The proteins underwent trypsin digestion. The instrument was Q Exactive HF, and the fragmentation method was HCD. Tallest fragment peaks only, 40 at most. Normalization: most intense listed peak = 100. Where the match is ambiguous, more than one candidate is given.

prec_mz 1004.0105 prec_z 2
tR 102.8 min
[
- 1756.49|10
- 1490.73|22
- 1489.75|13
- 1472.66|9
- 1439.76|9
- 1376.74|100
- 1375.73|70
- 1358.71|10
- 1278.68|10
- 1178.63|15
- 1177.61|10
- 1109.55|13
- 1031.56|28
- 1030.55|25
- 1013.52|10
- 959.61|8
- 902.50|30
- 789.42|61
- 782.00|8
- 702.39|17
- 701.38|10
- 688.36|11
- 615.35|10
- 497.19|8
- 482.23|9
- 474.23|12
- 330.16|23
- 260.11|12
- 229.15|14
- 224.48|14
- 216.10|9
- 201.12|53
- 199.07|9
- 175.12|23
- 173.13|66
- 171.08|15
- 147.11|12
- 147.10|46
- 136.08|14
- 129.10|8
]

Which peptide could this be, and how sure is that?
TVESTNPTFQISSGGGGVIR
Certainty: 0.99
Runners-up: none

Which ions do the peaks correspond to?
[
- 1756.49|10 [none]
- 1490.73|22 [none]
- 1489.75|13 [y15]
- 1472.66|9 [none]
- 1439.76|9 [none]
- 1376.74|100 [y14 isotope]
- 1375.73|70 [y14]
- 1358.71|10 [y14-NH3]
- 1278.68|10 [y13]
- 1178.63|15 [none]
- 1177.61|10 [none]
- 1109.55|13 [none]
- 1031.56|28 [y11 isotope]
- 1030.55|25 [y11]
- 1013.52|10 [y11-NH3]
- 959.61|8 [none]
- 902.50|30 [y10]
- 789.42|61 [y9]
- 782.00|8 [none]
- 702.39|17 [y8]
- 701.38|10 [none]
- 688.36|11 [y14²⁺]
- 615.35|10 [y7]
- 497.19|8 [none]
- 482.23|9 [none]
- 474.23|12 [int. PTFQ]
- 330.16|23 [b3]
- 260.11|12 [none]
- 229.15|14 [none]
- 224.48|14 [none]
- 216.10|9 [int. TN]
- 201.12|53 [b2]
- 199.07|9 [none]
- 175.12|23 [y1]
- 173.13|66 [a2]
- 171.08|15 [none]
- 147.11|12 [none]
- 147.10|46 [none]
- 136.08|14 [none]
- 129.10|8 [none]
]

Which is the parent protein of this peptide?
Calponin-homology (CH) domain-containing protein (CHLRE_17g704300v5, A0A2K3CP55), residues 796 to 815.